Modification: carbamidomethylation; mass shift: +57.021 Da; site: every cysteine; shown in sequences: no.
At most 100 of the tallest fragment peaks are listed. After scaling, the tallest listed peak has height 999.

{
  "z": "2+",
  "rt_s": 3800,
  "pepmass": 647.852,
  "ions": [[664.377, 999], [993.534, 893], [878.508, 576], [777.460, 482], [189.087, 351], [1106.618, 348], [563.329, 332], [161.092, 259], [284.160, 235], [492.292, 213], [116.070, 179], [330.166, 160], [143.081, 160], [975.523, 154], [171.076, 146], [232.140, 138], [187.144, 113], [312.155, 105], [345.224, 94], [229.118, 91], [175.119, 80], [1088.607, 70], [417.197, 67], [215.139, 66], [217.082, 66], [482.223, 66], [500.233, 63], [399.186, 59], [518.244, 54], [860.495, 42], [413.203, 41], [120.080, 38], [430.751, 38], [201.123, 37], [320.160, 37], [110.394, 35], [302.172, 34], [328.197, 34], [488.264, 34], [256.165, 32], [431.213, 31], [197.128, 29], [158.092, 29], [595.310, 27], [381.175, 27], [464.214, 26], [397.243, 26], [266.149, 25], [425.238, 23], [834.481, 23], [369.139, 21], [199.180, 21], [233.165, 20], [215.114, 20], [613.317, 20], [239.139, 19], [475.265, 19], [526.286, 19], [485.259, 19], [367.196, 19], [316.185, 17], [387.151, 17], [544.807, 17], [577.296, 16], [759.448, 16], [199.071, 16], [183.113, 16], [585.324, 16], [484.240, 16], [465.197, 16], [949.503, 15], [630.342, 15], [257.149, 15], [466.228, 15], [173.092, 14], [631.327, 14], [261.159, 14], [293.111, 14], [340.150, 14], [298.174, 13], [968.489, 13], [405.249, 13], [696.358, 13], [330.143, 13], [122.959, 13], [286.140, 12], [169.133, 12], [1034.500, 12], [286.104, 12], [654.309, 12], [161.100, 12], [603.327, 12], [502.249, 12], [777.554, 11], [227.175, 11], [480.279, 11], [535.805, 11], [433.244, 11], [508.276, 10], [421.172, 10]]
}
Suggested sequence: STLDTLTAFLGR
How sure: 99%
Modifications: none; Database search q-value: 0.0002; Neutral mass: 1293.689 Da
Labelled peaks: Imm-F at 120.080, y1-NH3 at 158.092, a2 at 161.092, b2-H2O at 171.076, int TA at 173.092, y1 at 175.119, int TL-CO at 187.144, b2 at 189.087, int TL-H2O at 197.128, int DT-H2O at 199.071, int LD-CO at 201.123, y2-NH3 at 215.114, int TL at 215.139, int DT at 217.082, int LD at 229.118, y2 at 232.140, int FL-CO at 233.165, int FL at 261.159, b3-H2O at 284.160, int TLT-H2O at 298.174, b3 at 302.172, int TLD-H2O at 312.155, int TLT at 316.185, int TAF at 320.160, y3-NH3 at 328.197, int TLD at 330.166, y3 at 345.224, b4-H2O at 399.186, b4 at 417.197, y8-H2O 2+ at 430.751, int TLDT at 431.213, int LTAF at 433.244, y4-NH3 at 475.265, y9-H2O 2+ at 488.264, y4 at 492.292, b5-H2O at 500.233, b5 at 518.244, y10-H2O 2+ at 544.807, y5 at 563.329, b6-H2O at 613.317, b6 at 631.327, y6 at 664.377, y7-H2O at 759.448, y7 at 777.460, y8-H2O at 860.495, y8 at 878.508, y9-H2O at 975.523, y9 at 993.534, y10-H2O at 1088.607, y10 at 1106.618

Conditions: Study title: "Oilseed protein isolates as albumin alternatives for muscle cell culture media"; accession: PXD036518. Conditions of this sample: organism: Glycine max; material: soybean protein isolate; extract: alkaline extraction, acid precipitation, soluble at pH 7.2, ultrafiltration 3 kDa. The sample was digested using trypsin. How were the spectra acquired? On Orbitrap Exploris 480, using HCD.